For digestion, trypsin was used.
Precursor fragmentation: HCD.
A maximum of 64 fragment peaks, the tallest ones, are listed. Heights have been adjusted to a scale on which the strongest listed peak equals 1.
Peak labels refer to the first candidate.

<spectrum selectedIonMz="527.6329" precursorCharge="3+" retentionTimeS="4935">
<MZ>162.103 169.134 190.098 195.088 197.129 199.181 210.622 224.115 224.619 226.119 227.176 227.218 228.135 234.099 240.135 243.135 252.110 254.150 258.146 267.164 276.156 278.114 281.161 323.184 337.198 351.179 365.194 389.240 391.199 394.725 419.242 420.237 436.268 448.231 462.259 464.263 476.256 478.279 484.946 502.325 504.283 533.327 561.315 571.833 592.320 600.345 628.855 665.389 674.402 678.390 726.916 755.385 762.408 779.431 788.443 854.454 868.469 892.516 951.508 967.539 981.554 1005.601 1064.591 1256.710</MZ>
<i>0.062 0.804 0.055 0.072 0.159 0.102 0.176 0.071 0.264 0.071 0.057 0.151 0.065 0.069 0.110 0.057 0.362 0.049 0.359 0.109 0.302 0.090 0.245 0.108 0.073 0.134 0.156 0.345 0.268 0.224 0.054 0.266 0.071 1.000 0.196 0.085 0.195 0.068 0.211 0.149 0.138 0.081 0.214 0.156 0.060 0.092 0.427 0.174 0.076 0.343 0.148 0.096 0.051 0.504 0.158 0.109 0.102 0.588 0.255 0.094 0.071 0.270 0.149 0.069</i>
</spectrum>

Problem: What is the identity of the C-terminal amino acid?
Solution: Lysine, i.e. K.

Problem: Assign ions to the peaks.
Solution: 276.16 y(2); 389.24 y(3); 502.33 y(4); 665.39 y(5); 779.43 y(6); 892.52 y(7); 1005.60 y(8); 571.83 y(9)²⁺; 600.35 y(10)²⁺; 1256.71 y(11); 628.86 y(11)²⁺; 678.39 y(12)²⁺; 726.92 y(13)²⁺; 484.95 y(13)³⁺; 226.12 b(3); 258.15 y(2)-H2O; 762.41 y(6)-NH3; 252.11 GGH internal; 254.15 PVG internal; 351.18 VGGH internal; 365.19 GGHI internal; 391.20 LNY internal; 448.23 PVGGH internal; 478.28 HILN internal; 504.28 ILNY internal; 561.32 PVGGHI internal

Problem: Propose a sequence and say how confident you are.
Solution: GAPVGGHILNYLLEK [high, 99%]